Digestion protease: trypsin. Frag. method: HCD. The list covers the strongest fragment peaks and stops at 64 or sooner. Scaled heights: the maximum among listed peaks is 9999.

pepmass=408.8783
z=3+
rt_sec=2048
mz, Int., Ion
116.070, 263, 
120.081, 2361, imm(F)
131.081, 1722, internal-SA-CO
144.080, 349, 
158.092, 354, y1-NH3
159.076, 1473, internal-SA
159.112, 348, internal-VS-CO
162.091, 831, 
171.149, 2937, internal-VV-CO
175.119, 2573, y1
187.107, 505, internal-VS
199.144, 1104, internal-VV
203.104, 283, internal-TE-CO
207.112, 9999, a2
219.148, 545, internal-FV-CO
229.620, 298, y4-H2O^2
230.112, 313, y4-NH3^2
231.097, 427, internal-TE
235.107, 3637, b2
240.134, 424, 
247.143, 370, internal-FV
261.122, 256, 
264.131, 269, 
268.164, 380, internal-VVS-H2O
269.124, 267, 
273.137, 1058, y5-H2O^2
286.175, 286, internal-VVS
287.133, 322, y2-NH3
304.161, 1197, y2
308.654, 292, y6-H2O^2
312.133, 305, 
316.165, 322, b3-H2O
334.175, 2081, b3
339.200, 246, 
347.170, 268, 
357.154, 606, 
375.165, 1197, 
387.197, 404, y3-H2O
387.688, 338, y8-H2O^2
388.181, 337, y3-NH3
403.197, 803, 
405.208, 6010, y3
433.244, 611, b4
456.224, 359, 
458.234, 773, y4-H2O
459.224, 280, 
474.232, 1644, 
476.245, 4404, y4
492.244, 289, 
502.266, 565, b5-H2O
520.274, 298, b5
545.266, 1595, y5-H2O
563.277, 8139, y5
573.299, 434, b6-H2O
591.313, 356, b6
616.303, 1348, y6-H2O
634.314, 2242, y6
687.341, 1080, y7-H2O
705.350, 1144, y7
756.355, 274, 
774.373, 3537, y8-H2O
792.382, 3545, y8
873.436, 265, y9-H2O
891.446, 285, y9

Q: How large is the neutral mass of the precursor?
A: The expression (m/z − 1.00728) × 3 evaluates to 1223.613 Da.

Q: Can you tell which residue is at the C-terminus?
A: Arginine (R).

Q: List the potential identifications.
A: SFVVSAASATER
Reliability: almost certain
Competing matches: none in contention

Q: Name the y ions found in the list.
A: y1, y2, y3, y4, y5, y6, y7, y8 and y9.

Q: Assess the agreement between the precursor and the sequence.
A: The theoretical m/z is 408.8788, which gives an error of -1.3 ppm.

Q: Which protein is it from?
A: Pleckstrin homology domain-containing family F member 1 (PLEKHF1, Q96S99), residues 108 to 119.

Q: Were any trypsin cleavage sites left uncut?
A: No missed sites.